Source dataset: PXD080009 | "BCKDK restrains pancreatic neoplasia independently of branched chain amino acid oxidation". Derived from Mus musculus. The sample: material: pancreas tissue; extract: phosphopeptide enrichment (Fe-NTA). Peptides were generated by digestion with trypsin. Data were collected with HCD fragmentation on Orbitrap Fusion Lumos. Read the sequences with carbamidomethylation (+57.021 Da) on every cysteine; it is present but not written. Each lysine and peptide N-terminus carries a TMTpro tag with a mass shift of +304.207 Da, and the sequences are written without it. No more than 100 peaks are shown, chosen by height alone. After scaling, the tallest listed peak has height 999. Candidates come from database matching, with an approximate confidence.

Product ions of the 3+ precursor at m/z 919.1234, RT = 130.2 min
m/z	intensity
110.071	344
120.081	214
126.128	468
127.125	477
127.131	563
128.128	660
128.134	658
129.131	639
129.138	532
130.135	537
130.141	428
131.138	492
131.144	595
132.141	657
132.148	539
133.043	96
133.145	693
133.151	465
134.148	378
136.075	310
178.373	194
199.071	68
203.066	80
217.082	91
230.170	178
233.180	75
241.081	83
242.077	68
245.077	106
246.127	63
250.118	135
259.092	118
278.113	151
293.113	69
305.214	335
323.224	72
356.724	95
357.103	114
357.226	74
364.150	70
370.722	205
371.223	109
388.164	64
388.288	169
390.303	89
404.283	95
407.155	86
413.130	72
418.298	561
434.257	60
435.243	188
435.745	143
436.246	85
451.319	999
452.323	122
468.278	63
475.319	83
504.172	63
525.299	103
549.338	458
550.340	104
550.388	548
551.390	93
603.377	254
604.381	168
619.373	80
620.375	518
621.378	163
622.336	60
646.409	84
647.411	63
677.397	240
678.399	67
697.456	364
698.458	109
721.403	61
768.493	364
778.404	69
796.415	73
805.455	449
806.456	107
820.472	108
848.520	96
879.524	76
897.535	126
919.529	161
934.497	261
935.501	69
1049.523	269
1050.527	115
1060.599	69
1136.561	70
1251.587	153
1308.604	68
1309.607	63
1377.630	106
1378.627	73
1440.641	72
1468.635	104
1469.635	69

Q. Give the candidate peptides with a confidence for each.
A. LMAGQEDSN[Deamidated]GCINYEAFVK (confidence 99%)

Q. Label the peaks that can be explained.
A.
451.319,y1
133.145,tag reporter
128.128,tag reporter
128.134,tag reporter
132.141,tag reporter
129.131,tag reporter
131.144,tag reporter
127.131,tag reporter
418.298,b1
550.388,y2
132.148,tag reporter
130.135,tag reporter
129.138,tag reporter
620.375,b3
131.138,tag reporter
127.125,tag reporter
126.128,tag reporter
133.151,tag reporter
549.338,b2
805.455,b5
130.141,tag reporter
134.148,tag reporter
697.456,y3
768.493,y4
305.214,intact tag
136.075,imm Y
1049.523,b7
934.497,b6
677.397,b4
120.081,imm F
621.378,b3 iso1
1251.587,b9
278.113,internal NY
250.118,internal NY-CO
897.535,y5
452.323,y1 iso1
1050.527,b7 iso1
698.458,y3 iso1
806.456,b5 iso1
245.077,internal ED
550.340,b2 iso1
1468.635,b11
133.043,imm C(cam)
551.390,y2 iso1
217.082,internal ED-CO
390.303,a1
407.155,internal NYE
203.066,internal DS
879.524,y5-H2O
1440.641,a11
364.150,internal YEA
1136.561,b8
935.501,b6 iso1
1060.599,y6
1469.635,b11 iso1
293.113,internal YE
1308.604,b10
678.399,b4 iso1
388.164,internal CIN
1309.607,b10 iso1

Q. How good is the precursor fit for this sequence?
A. Theoretical m/z 919.1236; mass error -0.2 ppm.